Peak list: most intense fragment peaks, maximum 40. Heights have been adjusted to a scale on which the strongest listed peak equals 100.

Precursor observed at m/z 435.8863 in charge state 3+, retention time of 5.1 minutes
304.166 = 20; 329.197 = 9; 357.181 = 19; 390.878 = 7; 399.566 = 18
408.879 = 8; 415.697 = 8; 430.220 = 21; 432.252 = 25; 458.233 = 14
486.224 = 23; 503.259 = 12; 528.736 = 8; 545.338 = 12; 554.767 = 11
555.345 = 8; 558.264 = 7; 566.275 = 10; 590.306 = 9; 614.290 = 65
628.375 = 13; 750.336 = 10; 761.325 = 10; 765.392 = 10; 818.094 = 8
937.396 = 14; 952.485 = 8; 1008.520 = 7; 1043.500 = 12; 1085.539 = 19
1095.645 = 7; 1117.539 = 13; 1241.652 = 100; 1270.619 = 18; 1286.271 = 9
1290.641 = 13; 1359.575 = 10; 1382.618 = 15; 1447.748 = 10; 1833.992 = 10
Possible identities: {"RAEEQM(+15.99)LKER": "99%"}
Chemical formula: C52H92N18O19S | Bonds covered: 7 of 9 | Protein: Eukaryotic translation initiation factor 3 subunit A (EIF3A, Q14152) | Position in protein: 817-826 | Organism: Homo sapiens | Neutral mass: 1304.637 Da | Order not fixed by the main ion series: R1-E3
Matched peaks:
304.166  y2 +ER
432.252  y3 +K
545.338  y4 +L
357.181  b3 +RAE
486.224  b4 +E
614.290  b5 +Q
761.325  b6 +M(+15.99)
566.275  b9²⁺ +LKE
628.375  y5-CH4SO
329.197  a3
458.233  a4
430.220  p-NH3³⁺

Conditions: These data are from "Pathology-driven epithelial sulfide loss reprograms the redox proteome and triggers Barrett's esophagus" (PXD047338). The sample material stems from Homo sapiens. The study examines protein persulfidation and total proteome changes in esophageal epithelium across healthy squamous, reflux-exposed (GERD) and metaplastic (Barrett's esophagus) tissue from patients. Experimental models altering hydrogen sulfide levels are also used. The sample: material: esophageal biopsy. Proteins were cut into peptides with trypsin. Acquisition instrument: timsTOF Pro 2.